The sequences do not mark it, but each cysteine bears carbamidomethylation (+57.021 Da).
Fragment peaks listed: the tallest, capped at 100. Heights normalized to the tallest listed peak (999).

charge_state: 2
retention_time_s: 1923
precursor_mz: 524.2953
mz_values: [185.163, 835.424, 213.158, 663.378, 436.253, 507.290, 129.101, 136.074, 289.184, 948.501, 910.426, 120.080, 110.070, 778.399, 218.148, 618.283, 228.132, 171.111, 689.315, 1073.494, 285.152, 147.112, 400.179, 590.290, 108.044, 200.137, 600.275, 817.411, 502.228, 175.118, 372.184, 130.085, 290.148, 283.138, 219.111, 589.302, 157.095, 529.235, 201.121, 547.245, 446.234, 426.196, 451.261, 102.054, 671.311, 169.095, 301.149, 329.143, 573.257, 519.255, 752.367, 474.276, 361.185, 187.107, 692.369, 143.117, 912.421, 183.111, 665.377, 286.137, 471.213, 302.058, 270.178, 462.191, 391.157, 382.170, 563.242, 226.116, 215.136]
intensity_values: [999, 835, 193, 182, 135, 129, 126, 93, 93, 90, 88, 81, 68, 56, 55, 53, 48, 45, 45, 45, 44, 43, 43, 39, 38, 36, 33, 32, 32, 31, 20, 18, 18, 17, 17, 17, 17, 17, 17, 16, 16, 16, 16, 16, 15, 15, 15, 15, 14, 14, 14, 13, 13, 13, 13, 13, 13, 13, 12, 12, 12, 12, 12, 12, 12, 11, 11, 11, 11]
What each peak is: y1 +K = 147.11, y2 +A = 218.15, y3 +A = 289.18, y4 +F = 436.25, y5 +A = 507.29, y7 +GV = 663.38, y8 +D = 778.40, y9 +G = 835.42, y10 +I = 948.50, b2 +VI = 213.16, b3 +G = 270.18, y1-H2O = 129.10, y1-NH3 = 130.09, y2-H2O = 200.14, y2-NH3 = 201.12, y9-H2O = 817.41, a2 = 185.16, internal-IG-CO = 143.12, internal-GV = 157.10, internal-IG = 171.11, internal-AF = 219.11, internal-GVA = 228.13, internal-IGD = 286.14, internal-AFA = 290.15, internal-GDGV = 329.14, internal-AFAA = 361.19, imm. F = 120.08
Sequences that fit:
- VIGDGVAFAAK, 0.99
Molecular formula: C48H78N12O14 | Theoretical neutral mass: 1046.5760 Da | Precursor error: +0.0 ppm | Share of listed intensity explained: 76% | Backbone bonds with an ion: 9 of 10 | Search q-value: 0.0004 | Protein's organism: Vibrio cholerae | Measured neutral mass: 1046.576 Da | Order taken from the database: G5-V6

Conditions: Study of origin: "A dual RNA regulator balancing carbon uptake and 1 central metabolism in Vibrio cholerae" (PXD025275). Taxon: Vibrio cholerae O1 biovar El Tor str. N16961. The sample: material: cell lysate immunoprecipitate; genotype: wild type with empty vector control; treatment: anti-FLAG pull-down; medium: LB; time: mid-log phase. Protease: trypsin. Run on Q Exactive Plus, fragmented with HCD.